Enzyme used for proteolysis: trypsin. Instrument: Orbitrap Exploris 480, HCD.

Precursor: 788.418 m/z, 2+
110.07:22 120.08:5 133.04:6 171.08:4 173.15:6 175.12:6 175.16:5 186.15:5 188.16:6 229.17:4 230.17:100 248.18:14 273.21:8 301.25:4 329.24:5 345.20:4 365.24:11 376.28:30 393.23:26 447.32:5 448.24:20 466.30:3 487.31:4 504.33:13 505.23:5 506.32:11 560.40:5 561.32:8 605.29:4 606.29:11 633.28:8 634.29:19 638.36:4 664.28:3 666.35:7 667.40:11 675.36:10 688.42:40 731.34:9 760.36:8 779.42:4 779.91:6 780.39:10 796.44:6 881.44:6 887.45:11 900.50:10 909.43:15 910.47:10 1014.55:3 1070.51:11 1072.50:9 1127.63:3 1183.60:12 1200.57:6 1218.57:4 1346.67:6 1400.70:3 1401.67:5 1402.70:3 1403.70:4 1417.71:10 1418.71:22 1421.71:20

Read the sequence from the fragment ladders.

Converting the precursor at m/z 788.418 (2+) to neutral mass gives 1574.821 Da.

y series read C-terminus first; origin at water plus a proton (19.018):
y1 376.28: +357.26 = K(+229.16)
y2 504.33: +128.05 = Q
y3 667.40: +163.07 = Y
y4 796.44: +129.04 = E
y6 1070.51: +274.07 = maybe C(+57.02) + N; order not shown
y7 1183.60: +113.09 = L/I
Final y -> MH+: 392.23 = Y with the terminal +229.16

b ladder as read from the N-terminus, with a proton (1.007) as the base:
b1 393.23: +392.22 = Y with the terminal +229.16
b2 506.32: +113.09 = L/I
b3 666.35: +160.03 = C(+57.02)
b4 780.39: +114.04 = N
b5 909.43: +129.04 = E
b6 1072.50: +163.07 = Y
b7 1200.57: +128.07 = Q
MH+ - H2O - last b ion: 357.25 = K(+229.16)

Sequence matched: [+229.1629]-YLC[+57.0215]NEYQK[+229.1629] (theoretical mass 1574.817 Da). The masses do not tell L from I, so that choice is not read from the ladders.

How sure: 99%
Identified fragments:
- y1, 376.28
- y2, 504.33
- y3, 667.40
- y4, 796.44
- y6, 1070.51
- y7, 1183.60
- b1, 393.23
- b2, 506.32
- b3, 666.35
- b4, 780.39
- b5, 909.43
- b6, 1072.50
- b7, 1200.57
- y2-NH3, 487.31
- a1, 365.24
- a3, 638.36
- a5, 881.44
- precursor-H2O++, 779.42
- precursor-NH3++, 779.91
- imm. C(cam), 133.04
- cleaved tag, 230.17